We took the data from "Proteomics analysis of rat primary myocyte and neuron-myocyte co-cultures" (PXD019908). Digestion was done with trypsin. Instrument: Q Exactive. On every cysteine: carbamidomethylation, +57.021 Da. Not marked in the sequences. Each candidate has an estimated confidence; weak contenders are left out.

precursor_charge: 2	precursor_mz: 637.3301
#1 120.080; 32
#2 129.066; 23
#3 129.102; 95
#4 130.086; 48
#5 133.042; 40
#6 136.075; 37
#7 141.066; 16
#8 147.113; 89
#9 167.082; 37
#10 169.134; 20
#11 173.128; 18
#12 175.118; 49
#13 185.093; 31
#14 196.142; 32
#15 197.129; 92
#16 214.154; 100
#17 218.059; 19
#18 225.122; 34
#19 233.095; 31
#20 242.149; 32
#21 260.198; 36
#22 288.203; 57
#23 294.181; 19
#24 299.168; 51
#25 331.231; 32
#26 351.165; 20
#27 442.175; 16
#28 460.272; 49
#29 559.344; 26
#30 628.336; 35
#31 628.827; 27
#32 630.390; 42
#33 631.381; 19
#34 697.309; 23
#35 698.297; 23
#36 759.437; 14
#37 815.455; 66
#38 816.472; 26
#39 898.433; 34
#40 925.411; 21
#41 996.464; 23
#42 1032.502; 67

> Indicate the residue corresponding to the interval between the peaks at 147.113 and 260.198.
The two peaks differ by 113.085; this matches leucine or isoleucine (L/I), residue mass 113.084.

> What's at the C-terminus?
Lysine, i.e. K.

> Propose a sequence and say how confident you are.
QLGCGQAVEALK
How sure: secure, 99%

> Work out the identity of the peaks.
129.102 [y1-H2O], 130.086 [y1-NH3], 133.042 [imm(C(cam))], 147.113 [y1], 214.154 [a2], 218.059 [int GC], 225.122 [b2-NH3], 242.149 [b2], 260.198 [y2], 299.168 [b3], 331.231 [y3], 442.175 [b4-NH3], 460.272 [y4], 559.344 [y5], 628.336 [precursor-H2O 2+], 628.827 [precursor-NH3 2+], 630.390 [y6], 697.309 [b7-H2O], 698.297 [b7-NH3], 815.455 [y8], 925.411 [b9-H2O], 996.464 [b10-H2O], 1032.502 [y10]

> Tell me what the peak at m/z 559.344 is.
m/z 559.344: y5, the last 5 residues (VEALK), charge 1+.

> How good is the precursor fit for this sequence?
Theory gives m/z 637.3321; the error is then -3.1 ppm.

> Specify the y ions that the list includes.
y1, y2, y3, y4, y5, y6, y8 and y10.